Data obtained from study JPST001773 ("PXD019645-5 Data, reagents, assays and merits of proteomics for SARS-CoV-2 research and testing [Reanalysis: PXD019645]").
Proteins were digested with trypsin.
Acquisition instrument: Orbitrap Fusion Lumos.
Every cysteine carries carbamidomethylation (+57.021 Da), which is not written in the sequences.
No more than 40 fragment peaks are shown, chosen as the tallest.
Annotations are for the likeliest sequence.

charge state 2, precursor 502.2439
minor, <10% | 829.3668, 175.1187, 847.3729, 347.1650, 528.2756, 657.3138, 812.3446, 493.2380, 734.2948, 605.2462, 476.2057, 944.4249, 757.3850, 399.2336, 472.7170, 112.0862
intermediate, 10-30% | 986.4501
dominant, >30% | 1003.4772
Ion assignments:
112.0862 imm(R-NH3)
175.1187 y1
347.1650 y3
399.2336 b3
476.2057 y4
493.2380 p-H2O++
528.2756 b4
605.2462 y5
657.3138 b5
734.2948 y6
812.3446 b7-NH3
829.3668 b7
847.3729 y7
1003.4772 p
Rank 1: RLEEEGDR (prob. 99%)
Modified residues: none; Calculated monoisotopic mass: 1002.4730 Da; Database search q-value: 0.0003